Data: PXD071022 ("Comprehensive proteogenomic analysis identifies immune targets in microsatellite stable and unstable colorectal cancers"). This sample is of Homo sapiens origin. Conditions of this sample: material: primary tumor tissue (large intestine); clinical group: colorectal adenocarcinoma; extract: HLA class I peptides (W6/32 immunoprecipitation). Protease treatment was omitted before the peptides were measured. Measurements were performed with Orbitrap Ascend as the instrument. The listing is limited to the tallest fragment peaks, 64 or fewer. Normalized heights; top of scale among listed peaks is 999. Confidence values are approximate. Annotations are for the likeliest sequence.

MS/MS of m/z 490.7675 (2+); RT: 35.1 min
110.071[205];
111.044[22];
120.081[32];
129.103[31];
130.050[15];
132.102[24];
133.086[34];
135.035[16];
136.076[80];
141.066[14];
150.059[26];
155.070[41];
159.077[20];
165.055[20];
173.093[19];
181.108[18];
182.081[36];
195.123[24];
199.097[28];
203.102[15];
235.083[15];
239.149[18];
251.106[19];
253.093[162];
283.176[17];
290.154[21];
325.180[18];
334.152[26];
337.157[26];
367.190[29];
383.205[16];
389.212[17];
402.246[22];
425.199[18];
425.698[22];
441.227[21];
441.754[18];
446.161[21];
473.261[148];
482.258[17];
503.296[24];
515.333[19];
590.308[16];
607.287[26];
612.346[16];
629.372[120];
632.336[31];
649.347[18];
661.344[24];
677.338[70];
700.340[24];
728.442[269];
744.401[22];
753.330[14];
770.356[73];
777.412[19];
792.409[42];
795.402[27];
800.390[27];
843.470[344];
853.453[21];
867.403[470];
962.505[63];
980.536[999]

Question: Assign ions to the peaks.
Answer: y4+ 402.246; y5+ 515.333; y6+ 629.372; y7+ 728.442; y8+ 843.470; b2+ 253.093; b7+ 792.409; y6-NH3+ 612.346; b2-H2O+ 235.083; b3-H2O+ 334.152; precursor-NH3++ 482.258; H immonium 110.071

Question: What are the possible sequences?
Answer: HDVNLGRAV
Chance of being right: 99%
Alternatives: none

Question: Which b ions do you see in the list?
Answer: b2 and b7.

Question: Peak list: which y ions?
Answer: y4, y5, y6, y7 and y8.

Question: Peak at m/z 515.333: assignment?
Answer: Assignment for m/z 515.333: y5+, i.e. the last 5 residues (LGRAV), charge 1+.

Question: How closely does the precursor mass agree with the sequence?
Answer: Calculated m/z: 490.7672; error: +0.5 ppm.